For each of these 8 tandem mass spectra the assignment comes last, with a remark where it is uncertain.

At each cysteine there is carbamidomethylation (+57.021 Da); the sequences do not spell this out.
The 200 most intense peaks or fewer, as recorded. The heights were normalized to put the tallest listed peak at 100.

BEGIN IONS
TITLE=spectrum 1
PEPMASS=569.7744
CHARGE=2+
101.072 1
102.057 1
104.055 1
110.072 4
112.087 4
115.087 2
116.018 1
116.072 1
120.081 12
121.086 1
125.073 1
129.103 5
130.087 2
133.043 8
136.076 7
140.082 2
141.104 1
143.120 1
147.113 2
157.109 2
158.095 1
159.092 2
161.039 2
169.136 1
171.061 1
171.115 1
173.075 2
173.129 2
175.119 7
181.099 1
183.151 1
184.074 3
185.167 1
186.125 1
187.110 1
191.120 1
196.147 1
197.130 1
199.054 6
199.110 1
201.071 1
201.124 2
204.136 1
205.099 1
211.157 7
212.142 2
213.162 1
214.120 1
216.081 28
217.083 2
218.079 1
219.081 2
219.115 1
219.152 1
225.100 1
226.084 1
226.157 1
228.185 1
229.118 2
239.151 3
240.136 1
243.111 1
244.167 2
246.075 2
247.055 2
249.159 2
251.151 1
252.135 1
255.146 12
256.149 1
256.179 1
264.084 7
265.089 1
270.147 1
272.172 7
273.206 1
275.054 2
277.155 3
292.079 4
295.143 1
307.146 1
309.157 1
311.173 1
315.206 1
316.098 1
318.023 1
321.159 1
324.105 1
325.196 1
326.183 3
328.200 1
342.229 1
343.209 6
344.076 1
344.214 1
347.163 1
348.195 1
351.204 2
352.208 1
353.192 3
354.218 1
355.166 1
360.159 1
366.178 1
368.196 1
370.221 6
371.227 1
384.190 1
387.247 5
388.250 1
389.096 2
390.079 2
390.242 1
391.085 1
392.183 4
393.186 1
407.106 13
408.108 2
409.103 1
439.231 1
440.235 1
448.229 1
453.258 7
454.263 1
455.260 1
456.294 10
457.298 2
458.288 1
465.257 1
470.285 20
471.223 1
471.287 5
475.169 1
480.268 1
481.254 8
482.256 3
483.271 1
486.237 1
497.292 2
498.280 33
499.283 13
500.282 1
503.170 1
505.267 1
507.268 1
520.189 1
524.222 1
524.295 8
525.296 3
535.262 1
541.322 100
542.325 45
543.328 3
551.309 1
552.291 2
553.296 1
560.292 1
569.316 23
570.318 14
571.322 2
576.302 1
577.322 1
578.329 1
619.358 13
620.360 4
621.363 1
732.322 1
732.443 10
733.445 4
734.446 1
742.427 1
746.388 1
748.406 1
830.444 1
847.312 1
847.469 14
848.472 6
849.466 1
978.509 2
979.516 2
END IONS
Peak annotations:
175.119 → y1
272.172 → y2
343.209 → y3
456.294 → y4
619.358 → y5
732.443 → y6
847.469 → y7
978.509 → y8
292.079 → b2
407.106 → b3
520.189 → b4
157.109 → y1-H2O
158.095 → y1-NH3
255.146 → y2-NH3
325.196 → y3-H2O
326.183 → y3-NH3
830.444 → y7-NH3
389.096 → b3-H2O
133.043 → a1
264.084 → a2
348.195 → int(YLA)
360.159 → int(MDL)
390.242 → int(LYL)
392.183 → int(DLY)
505.267 → int(DLYL)
104.055 → Imm-M
112.087 → Imm-R-NH3
136.076 → Imm-Y
256.149 → y2-NH3 isotope
265.089 → a2 isotope
344.214 → y3 isotope
393.186 → int(DLY) isotope
408.108 → b3 isotope
457.298 → y4 isotope
620.360 → y5 isotope
621.363 → y5 2nd isotope
733.445 → y6 isotope
734.446 → y6 2nd isotope
848.472 → y7 isotope
979.516 → y8 isotope
Top candidate: CMDLYLAPR (confidence 99%)

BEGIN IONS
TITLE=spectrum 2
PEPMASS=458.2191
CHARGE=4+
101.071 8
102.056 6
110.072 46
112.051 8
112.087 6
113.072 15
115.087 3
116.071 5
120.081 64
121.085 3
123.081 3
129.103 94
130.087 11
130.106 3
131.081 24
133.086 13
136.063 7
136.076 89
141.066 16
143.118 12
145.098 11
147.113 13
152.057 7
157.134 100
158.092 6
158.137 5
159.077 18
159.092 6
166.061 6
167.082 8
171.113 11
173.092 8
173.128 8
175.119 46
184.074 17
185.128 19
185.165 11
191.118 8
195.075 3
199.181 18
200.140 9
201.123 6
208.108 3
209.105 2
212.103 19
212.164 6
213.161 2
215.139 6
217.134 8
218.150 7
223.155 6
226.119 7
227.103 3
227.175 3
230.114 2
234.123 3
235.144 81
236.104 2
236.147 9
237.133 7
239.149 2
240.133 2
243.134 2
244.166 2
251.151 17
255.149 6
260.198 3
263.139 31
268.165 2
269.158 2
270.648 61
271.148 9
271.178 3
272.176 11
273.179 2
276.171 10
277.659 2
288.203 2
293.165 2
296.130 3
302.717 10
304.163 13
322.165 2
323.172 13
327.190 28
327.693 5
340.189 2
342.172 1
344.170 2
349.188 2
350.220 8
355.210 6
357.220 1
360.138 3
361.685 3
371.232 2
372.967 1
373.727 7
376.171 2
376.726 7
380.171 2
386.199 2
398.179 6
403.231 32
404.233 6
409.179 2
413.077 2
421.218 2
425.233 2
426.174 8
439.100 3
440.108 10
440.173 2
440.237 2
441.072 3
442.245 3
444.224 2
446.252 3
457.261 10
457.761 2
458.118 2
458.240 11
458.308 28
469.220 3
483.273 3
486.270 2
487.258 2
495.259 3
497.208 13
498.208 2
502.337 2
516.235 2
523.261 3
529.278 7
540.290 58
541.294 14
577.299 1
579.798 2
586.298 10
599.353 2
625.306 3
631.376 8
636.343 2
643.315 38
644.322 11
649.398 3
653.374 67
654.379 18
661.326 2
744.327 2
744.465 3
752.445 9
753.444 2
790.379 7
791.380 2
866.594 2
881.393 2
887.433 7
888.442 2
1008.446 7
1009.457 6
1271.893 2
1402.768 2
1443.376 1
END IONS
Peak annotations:
147.113 → y1
218.150 → y2
355.210 → y3
442.245 → y4
529.278 → y5
586.298 → y6
643.315 → y7
322.165 → y7 2+
790.379 → y8
887.433 → y9
444.224 → y9 2+
744.327 → y14 2+
185.128 → b2
129.103 → y1-H2O
130.087 → y1-NH3
200.140 → y2-H2O
201.123 → y2-NH3
625.306 → y7-H2O
157.134 → a2
212.103 → int(GTA-H2O)
230.114 → int(GTA)
110.072 → Imm-H
120.081 → Imm-F
121.085 → Imm-F isotope
130.106 → y1-H2O isotope
158.137 → a2 isotope
644.322 → y7 isotope
791.380 → y8 isotope
888.442 → y9 isotope
Top candidate: ALGTAFKSS[+79.9663]PFGGSSHAK (confidence 45%) / ALGTAFKS[+79.9663]SPFGGSSHAK (confidence 25%) / ALGT[+79.9663]AFKSSPFGGSSHAK (confidence 25%)

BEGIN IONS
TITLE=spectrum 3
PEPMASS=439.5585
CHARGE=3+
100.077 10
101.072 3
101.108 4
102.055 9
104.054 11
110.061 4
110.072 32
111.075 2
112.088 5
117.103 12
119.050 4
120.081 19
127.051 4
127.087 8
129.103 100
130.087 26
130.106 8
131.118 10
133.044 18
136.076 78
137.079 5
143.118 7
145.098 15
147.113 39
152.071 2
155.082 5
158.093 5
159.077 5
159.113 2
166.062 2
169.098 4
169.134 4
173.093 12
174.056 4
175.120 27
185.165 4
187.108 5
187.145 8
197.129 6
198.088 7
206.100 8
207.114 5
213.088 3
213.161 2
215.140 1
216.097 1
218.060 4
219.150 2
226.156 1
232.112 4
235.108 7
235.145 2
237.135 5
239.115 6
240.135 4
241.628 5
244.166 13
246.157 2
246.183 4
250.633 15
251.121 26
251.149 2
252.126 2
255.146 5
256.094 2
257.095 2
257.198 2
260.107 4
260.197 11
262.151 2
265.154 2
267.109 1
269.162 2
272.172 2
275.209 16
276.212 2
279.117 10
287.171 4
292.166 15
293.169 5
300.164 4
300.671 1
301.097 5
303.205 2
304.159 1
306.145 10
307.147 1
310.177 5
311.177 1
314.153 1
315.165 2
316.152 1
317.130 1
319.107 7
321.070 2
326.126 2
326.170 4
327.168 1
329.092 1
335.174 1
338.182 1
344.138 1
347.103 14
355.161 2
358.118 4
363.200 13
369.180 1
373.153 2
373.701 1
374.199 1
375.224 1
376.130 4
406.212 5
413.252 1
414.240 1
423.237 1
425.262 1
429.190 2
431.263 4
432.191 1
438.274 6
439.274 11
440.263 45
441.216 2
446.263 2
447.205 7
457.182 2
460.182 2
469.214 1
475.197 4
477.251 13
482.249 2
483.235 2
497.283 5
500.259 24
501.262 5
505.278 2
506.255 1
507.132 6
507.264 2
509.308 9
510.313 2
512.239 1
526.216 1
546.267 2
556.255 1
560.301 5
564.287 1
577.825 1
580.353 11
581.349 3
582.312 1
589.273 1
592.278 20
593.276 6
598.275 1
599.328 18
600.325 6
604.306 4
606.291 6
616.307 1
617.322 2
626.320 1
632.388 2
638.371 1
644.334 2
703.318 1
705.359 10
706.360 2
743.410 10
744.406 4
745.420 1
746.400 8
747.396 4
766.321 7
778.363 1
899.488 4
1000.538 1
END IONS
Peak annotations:
147.113 → y1
275.209 → y2
509.308 → y4
580.353 → y5
743.410 → y6
1000.538 → y9
260.107 → b2
317.130 → b3
475.197 → b5
129.103 → y1-H2O
130.087 → y1-NH3
257.198 → y2-H2O
457.182 → b5-H2O
556.255 → b6-H2O
232.112 → a2
447.205 → a5
198.088 → int(GTG-H2O)
216.097 → int(GTG)
301.097 → int(CGT-H2O)
306.145 → int(YAA)
315.165 → int(GTGV)
319.107 → int(CGT)
376.130 → int(CGTG)
101.108 → Imm-K
133.044 → Imm-C(cam)
136.076 → Imm-Y
130.106 → y1-H2O isotope
137.079 → Imm-Y isotope
276.212 → y2 isotope
307.147 → int(YAA) isotope
510.313 → y4 isotope
Top candidate: VCGTGVYAAYKK (confidence 99%)

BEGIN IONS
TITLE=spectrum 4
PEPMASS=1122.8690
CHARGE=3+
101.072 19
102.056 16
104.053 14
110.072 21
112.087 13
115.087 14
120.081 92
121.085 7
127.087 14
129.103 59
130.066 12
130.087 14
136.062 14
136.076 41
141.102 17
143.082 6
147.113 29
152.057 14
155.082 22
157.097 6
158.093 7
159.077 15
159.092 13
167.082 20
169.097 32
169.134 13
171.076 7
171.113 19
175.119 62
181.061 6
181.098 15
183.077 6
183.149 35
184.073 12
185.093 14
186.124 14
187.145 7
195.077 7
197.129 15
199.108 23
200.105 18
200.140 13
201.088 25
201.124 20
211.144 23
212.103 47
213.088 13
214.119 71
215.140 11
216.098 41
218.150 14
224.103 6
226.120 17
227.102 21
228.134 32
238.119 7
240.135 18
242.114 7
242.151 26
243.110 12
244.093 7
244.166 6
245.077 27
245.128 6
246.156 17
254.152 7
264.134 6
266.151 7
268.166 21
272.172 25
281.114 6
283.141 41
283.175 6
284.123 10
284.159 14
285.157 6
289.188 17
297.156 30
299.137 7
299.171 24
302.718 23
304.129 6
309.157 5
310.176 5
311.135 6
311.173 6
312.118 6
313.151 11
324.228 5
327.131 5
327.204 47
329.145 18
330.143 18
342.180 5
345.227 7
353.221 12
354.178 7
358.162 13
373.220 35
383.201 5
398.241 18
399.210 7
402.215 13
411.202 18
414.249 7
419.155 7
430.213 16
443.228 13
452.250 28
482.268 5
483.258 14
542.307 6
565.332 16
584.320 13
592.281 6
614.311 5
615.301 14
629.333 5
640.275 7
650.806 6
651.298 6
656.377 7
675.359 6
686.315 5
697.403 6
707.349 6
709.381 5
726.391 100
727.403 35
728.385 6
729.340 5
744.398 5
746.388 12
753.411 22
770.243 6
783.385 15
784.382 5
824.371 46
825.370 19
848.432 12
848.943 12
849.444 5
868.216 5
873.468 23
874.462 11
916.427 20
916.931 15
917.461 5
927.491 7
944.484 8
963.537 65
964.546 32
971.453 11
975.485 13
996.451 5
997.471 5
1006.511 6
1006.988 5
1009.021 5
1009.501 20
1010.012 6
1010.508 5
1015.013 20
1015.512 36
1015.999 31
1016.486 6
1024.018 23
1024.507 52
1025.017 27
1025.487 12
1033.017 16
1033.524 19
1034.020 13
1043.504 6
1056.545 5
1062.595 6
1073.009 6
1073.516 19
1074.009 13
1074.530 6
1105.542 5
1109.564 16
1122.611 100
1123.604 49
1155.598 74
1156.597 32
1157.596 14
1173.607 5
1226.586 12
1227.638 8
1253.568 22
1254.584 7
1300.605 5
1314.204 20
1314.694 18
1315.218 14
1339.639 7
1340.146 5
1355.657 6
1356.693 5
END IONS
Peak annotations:
175.119 → y1
246.156 → y2
345.227 → y3
824.371 → y8
971.453 → y9
1253.568 → y12
216.098 → b2
330.143 → b3
443.228 → b4
686.315 → b6
927.491 → b8
1056.545 → b9
1300.605 → b11
650.806 → b11 2+
707.349 → b12 2+
158.093 → y1-NH3
414.249 → y4-H2O
542.307 → y6-H2O
629.333 → y7-H3PO4
726.391 → y8-H3PO4
873.468 → y9-H3PO4
944.484 → y10-H3PO4
1155.598 → y12-H3PO4
1355.657 → y14-H3PO4
1025.487 → y20-NH3 2+
1356.693 → y26-H3PO4 2+
283.141 → int(APN)
311.135 → int(QAE-H2O)
329.145 → int(QAE)
342.180 → int(NLN)
354.178 → int(APNA)
358.162 → int(LED)
430.213 → int(PNAF)
101.072 → Imm-Q
102.056 → Imm-E
112.087 → Imm-R-NH3
120.081 → Imm-F
121.085 → Imm-F isotope
825.370 → y8 isotope
1156.597 → y12-H3PO4 isotope
1157.596 → y12-H3PO4 2nd isotope
Top candidate: SQNLNEKLEDELSTIQAEAPNAFPS[+79.9663]GASVAR (confidence 50%) / SQNLNEKLEDELSTIQAEAPNAFPSGAS[+79.9663]VAR (confidence 35%)

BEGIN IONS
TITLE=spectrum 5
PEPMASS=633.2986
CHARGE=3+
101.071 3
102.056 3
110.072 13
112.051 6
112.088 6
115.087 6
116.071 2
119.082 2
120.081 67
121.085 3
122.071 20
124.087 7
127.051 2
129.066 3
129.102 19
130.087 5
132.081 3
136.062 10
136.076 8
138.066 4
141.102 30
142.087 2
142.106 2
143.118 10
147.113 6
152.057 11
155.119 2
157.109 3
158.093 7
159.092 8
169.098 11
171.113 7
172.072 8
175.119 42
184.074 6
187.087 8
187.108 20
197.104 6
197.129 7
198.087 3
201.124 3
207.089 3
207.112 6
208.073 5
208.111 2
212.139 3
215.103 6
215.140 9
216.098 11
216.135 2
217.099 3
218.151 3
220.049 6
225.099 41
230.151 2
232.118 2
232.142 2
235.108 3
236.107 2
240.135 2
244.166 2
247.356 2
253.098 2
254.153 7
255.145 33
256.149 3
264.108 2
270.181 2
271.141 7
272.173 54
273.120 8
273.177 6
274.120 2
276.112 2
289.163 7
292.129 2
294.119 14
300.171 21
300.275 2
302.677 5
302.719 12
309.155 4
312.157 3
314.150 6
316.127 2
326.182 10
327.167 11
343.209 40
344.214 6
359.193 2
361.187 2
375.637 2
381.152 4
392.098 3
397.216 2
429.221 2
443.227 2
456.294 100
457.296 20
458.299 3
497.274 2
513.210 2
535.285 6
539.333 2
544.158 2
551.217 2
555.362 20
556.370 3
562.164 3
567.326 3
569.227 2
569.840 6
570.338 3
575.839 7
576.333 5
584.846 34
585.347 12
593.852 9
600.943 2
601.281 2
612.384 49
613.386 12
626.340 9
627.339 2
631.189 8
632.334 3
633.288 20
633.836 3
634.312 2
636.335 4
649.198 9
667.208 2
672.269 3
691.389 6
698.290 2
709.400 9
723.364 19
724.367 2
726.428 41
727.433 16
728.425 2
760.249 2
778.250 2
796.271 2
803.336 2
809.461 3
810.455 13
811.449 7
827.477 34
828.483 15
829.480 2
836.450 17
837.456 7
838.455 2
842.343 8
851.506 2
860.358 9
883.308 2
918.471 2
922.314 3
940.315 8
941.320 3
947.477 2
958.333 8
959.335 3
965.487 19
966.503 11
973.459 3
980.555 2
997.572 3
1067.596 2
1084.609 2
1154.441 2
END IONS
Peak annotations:
175.119 → y1
272.173 → y2
343.209 → y3
456.294 → y4
555.362 → y5
612.384 → y6
726.428 → y7
827.477 → y8
1084.609 → y11
225.099 → b2
392.098 → b3
667.208 → b6
958.333 → b9
672.269 → b13 2+
157.109 → y1-H2O
158.093 → y1-NH3
255.145 → y2-NH3
326.182 → y3-NH3
709.400 → y7-NH3
809.461 → y8-H2O
810.455 → y8-NH3
980.555 → y10-NH3
1067.596 → y11-NH3
207.089 → b2-H2O
294.119 → b3-H3PO4
381.152 → b4-H3PO4
562.164 → b5-H2O
649.198 → b6-H2O
796.271 → b7-H2O
803.336 → b8-H3PO4
883.308 → b8-H2O
860.358 → b9-H3PO4
940.315 → b9-H2O
197.104 → a2
141.102 → int(AP-CO)
143.118 → int(GL-CO)
169.098 → int(AP)
171.113 → int(GL)
172.072 → int(NG)
197.129 → int(LT-H2O)
198.087 → int(TN-H2O)
207.112 → int(SF-CO)
215.140 → int(LT)
216.098 → int(TN)
217.099 → int(SF-H2O)
235.108 → int(SF)
270.181 → int(GVL)
271.141 → int(NGV)
273.120 → int(TNG)
274.120 → int(FSG-H2O)
292.129 → int(FSG)
359.193 → int(SGLT)
110.072 → Imm-H
112.088 → Imm-R-NH3
120.081 → Imm-F
121.085 → Imm-F isotope
142.106 → int(AP-CO) isotope
256.149 → y2-NH3 isotope
273.177 → y2 isotope
344.214 → y3 isotope
457.296 → y4 isotope
458.299 → y4 2nd isotope
556.370 → y5 isotope
613.386 → y6 isotope
727.433 → y7 isotope
828.483 → y8 isotope
829.480 → y8 2nd isotope
941.320 → b9-H2O isotope
959.335 → b9 isotope
Top candidate: SHS[+79.9663]STSFSGLTNGVLAPR (confidence 90%)

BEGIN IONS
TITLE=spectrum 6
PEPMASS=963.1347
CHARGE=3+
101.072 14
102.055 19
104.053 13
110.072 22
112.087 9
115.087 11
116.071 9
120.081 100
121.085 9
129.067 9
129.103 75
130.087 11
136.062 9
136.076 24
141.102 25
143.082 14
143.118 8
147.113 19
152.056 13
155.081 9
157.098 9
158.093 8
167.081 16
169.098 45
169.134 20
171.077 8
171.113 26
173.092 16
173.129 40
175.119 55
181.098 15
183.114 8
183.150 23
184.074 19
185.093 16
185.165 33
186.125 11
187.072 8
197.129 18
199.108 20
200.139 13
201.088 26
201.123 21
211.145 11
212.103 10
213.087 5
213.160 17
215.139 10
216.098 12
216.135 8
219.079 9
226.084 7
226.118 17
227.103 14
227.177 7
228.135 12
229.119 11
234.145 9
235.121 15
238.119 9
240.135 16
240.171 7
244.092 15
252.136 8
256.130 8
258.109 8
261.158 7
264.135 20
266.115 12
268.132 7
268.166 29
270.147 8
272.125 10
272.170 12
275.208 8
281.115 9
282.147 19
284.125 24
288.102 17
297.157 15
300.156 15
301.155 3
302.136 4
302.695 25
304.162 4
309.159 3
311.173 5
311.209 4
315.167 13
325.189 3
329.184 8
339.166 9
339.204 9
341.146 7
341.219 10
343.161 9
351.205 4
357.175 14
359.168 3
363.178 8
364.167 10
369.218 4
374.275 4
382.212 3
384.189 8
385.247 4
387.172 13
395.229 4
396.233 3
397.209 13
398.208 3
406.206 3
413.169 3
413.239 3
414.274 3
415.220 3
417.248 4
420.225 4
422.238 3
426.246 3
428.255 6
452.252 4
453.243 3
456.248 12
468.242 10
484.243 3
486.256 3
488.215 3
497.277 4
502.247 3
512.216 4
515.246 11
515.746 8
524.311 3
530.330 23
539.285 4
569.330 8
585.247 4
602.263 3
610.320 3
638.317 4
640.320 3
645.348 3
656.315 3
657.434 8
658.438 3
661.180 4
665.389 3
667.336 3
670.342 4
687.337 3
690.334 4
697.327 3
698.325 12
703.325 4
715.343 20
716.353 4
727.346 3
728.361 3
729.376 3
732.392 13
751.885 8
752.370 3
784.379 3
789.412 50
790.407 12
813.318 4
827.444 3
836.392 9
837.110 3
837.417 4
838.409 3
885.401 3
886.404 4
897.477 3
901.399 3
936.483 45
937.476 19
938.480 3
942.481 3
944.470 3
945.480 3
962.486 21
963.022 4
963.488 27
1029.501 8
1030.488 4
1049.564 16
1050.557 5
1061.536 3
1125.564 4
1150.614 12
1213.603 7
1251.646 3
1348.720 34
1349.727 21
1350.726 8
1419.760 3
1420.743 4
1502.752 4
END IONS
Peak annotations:
175.119 → y1
304.162 → y2
417.248 → y3
530.330 → y4
732.392 → y6
789.412 → y7
936.483 → y8
1049.564 → y9
1150.614 → y10
1251.646 → y11
1348.720 → y12
1419.760 → y13
219.079 → b2
813.318 → b7
158.093 → y1-NH3
288.102 → b3-H3PO4
387.172 → b4-H3PO4
488.215 → b5-H3PO4
602.263 → b6-H3PO4
715.343 → b7-H3PO4
252.136 → int(TPA-H2O)
268.166 → int(PAV)
270.147 → int(TPA)
272.125 → int(AEA)
282.147 → int(VAE-H2O)
297.157 → int(VTN-H2O)
300.156 → int(VAE)
311.173 → int(TNI-H2O)
315.167 → int(VTN)
329.184 → int(TNI)
339.204 → int(PAVA)
357.175 → int(STPA)
413.239 → int(PTTL)
539.285 → int(PAVAEA)
102.055 → Imm-E
104.053 → Imm-M
112.087 → Imm-R-NH3
120.081 → Imm-F
121.085 → Imm-F isotope
716.353 → b7-H3PO4 isotope
1349.727 → y12 isotope
1350.726 → y12 2nd isotope
Top candidate: SMS[+79.9663]VTNISTPAVAEAPTTLFGSDLIER (confidence 40%) / SMSVT[+79.9663]NISTPAVAEAPTTLFGSDLIER (confidence 15%) / S[+79.9663]MSVTNISTPAVAEAPTTLFGSDLIER (confidence 15%) / SMSVTNIST[+79.9663]PAVAEAPTTLFGSDLIER (confidence 10%) / another sequence or form (confidence 20%)

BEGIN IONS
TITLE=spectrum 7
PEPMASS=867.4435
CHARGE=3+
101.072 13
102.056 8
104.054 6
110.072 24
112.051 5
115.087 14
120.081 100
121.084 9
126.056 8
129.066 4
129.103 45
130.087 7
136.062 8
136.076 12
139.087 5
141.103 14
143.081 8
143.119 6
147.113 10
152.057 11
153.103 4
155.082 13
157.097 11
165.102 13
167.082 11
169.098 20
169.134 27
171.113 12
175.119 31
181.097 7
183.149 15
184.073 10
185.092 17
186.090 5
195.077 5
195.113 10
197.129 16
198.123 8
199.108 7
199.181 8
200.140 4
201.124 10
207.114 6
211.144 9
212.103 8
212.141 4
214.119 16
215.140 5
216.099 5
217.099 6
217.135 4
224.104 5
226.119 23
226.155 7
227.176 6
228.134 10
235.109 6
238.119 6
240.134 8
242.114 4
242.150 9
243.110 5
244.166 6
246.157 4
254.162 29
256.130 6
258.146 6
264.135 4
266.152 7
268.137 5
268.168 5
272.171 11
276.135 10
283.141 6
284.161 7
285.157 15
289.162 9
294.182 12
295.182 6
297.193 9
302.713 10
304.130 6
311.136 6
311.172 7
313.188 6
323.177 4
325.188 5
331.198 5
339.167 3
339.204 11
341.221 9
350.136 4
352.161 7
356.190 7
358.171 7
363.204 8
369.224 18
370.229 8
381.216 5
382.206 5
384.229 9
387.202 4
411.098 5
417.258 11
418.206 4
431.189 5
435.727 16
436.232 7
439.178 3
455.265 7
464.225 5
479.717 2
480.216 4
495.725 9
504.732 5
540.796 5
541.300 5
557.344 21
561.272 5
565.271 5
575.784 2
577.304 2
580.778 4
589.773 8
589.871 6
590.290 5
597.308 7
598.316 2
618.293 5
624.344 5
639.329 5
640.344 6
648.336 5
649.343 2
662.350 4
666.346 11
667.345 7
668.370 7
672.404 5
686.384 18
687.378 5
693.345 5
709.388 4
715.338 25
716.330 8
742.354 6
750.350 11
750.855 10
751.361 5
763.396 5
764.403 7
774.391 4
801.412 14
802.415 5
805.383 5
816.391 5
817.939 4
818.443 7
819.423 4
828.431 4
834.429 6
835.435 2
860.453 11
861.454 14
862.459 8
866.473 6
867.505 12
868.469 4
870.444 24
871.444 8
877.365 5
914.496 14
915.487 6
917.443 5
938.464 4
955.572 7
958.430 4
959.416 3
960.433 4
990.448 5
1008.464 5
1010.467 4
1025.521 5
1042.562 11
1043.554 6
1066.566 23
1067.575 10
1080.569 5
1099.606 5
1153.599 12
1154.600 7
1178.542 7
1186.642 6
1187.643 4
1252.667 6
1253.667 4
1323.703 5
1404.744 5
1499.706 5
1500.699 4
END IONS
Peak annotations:
147.113 → y1
417.258 → y3
387.202 → y7 2+
870.444 → y8
435.727 → y8 2+
1066.566 → y10
1153.599 → y11
577.304 → y11 2+
1252.667 → y12
1323.703 → y13
662.350 → y13 2+
254.162 → b2
504.732 → b9 2+
561.272 → b10 2+
129.103 → y1-H2O
130.087 → y1-NH3
877.365 → b8-H2O
439.178 → b8-H2O 2+
990.448 → b9-H2O
495.725 → b9-H2O 2+
540.796 → b11-H3PO4 2+
580.778 → b11-H2O 2+
101.072 → Imm-Q
436.232 → y8 2+ isotope
541.300 → b11-H3PO4 2+ isotope
871.444 → y8 isotope
1067.575 → y10 isotope
1154.600 → y11 isotope
1253.667 → y12 isotope
Top candidate: RPS[+79.9663]QASSTLLGVAVSPVPSGPDNRK (confidence 40%) / RPSQAS[+79.9663]STLLGVAVSPVPSGPDNRK (confidence 25%) / RPSQASS[+79.9663]TLLGVAVSPVPSGPDNRK (confidence 15%) / RPSQASST[+79.9663]LLGVAVSPVPSGPDNRK (confidence 10%)

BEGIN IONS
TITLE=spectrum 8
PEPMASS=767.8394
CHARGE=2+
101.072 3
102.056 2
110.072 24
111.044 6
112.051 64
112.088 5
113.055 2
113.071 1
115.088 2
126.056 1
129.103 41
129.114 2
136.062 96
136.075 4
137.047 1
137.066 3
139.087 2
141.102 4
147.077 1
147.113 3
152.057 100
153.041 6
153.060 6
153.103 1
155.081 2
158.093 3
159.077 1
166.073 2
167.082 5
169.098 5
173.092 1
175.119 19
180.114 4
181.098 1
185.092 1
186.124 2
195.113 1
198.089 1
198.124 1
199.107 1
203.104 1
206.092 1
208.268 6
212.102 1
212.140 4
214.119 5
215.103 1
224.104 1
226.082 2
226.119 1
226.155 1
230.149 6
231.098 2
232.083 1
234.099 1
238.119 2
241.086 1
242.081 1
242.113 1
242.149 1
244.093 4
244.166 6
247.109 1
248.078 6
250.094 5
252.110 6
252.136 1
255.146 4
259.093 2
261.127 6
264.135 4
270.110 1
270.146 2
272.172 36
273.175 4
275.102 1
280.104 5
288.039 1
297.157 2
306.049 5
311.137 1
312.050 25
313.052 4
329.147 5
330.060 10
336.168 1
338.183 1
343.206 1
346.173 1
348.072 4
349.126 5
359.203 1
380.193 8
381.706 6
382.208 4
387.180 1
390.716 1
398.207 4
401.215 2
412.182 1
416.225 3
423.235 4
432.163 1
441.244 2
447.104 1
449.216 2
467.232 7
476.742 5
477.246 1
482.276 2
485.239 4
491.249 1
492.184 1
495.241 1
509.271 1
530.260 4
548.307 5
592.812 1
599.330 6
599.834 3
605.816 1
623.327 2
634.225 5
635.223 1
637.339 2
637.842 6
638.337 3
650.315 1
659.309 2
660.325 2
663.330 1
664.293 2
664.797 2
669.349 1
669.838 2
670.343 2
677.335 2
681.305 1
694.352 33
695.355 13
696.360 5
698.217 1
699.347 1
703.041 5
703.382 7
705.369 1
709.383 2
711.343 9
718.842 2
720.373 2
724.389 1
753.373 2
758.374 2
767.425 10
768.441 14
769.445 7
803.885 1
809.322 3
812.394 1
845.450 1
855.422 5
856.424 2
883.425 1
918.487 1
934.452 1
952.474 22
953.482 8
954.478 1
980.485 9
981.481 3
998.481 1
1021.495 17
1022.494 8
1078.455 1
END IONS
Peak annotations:
175.119 → y1
272.172 → y2
401.215 → y3
530.260 → y4
758.374 → y6
855.422 → y7
952.474 → y8
476.742 → y8 2+
158.093 → y1-NH3
255.146 → y2-NH3
1021.495 → y9-H3PO4
270.110 → b3-H2O
398.207 → b4-H2O
485.239 → b5-H3PO4
102.056 → a1
159.077 → a2
112.088 → Imm-R-NH3
129.114 → Imm-R
273.175 → y2 isotope
477.246 → y8 2+ isotope
856.424 → y7 isotope
953.482 → y8 isotope
954.478 → y8 2nd isotope
1022.494 → y9-H3PO4 isotope
Top candidate: EGTKS[+79.9663]PPVEEEPR (confidence 98%)

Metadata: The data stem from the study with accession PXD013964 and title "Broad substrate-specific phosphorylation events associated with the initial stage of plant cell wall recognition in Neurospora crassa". The sample derives from Neurospora crassa. The protease here was trypsin. Instrument: Q Exactive.